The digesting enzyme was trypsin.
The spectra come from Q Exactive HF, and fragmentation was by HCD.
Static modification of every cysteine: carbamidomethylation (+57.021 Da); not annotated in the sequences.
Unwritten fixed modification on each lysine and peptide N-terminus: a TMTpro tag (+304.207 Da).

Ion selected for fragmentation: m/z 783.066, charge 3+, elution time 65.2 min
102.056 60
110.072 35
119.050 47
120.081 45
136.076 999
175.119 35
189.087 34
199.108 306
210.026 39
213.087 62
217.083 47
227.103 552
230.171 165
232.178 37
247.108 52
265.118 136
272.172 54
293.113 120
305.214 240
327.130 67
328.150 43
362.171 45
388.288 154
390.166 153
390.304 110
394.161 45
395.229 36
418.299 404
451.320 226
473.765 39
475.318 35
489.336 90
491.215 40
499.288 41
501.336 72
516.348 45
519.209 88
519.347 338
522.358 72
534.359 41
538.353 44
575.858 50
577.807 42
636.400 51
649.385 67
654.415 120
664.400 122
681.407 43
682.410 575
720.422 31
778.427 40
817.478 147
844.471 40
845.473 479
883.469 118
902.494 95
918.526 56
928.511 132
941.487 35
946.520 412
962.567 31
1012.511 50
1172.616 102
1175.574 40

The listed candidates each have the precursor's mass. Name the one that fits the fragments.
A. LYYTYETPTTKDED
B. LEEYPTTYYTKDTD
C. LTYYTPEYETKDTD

Answer C: LTYYTPEYETKDTD.

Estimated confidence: almost certain
Peak annotations: 883.469 [y(5)], 1012.511 [y(6)], 1175.574 [y(7)], 418.299 [b(1)], 519.347 [b(2)], 682.410 [b(3)], 845.473 [b(4)], 946.520 [b(5)], 1172.616 [b(7)], 217.083 [y(2)-H2O], 501.336 [b(2)-H2O], 664.400 [b(3)-H2O], 928.511 [b(5)-H2O], 390.304 [a(1)], 654.415 [a(3)], 817.478 [a(4)], 918.526 [a(5)], 199.108 [internal-TP], 227.103 [internal-PE], 247.108 [internal-TY-H2O], 265.118 [internal-TY], 293.113 [internal-EY], 328.150 [internal-TPE], 362.171 [internal-YTP], 390.166 [internal-PEY], 394.161 [internal-YET], 491.215 [internal-YTPE], 516.348 [internal-TK-H2O], 519.209 [internal-PEYE], 534.359 [internal-TK], 649.385 [internal-TKD], 778.427 [internal-ETKD], 102.056 [E immonium], 136.076 [Y immonium], 305.214 [intact tag]